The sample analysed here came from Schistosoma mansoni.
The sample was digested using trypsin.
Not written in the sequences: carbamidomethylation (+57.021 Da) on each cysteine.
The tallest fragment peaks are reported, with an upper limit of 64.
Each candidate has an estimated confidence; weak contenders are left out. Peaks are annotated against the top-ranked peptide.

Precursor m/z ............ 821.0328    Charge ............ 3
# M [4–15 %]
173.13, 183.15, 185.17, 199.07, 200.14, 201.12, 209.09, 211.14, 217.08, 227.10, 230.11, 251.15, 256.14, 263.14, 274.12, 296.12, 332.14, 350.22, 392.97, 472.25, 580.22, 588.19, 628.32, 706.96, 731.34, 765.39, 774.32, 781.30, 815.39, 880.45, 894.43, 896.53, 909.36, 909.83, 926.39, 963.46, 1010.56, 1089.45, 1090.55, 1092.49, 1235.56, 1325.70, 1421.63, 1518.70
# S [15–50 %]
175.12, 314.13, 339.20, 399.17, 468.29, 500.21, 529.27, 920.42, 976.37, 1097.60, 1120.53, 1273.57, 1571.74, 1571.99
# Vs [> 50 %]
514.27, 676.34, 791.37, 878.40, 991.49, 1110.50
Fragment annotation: 173.13 is internal LS-28 | 175.12 is y1 | 199.07 is internal ES-18 | 201.12 is internal LS | 217.08 is internal ES | 230.11 is internal TQ | 251.15 is b2 | 263.14 is internal YV | 472.25 is y4-98 | 529.27 is y5-98 | 676.34 is y6-98 | 765.39 is b7 | 774.32 is y6 | 791.37 is y7-98 | 878.40 is y8-98 | 894.43 is b8 | 963.46 is b9-18 | 976.37 is y8 | 991.49 is y9-98 | 1089.45 is y9 | 1090.55 is y10-98 | 1092.49 is b10-18 | 1110.50 is b10 | 1273.57 is b11
Putative peptide: LHTQLGDESEYVLSDFGS[Phospho]LDR (95%)
Chemical formula: C103H158N27O41P
Theoretical neutral mass: 2460.0846 Da
Precursor error: -3.3 ppm
Matched intensity: 53%
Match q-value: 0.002
Observed mass: 2460.077 Da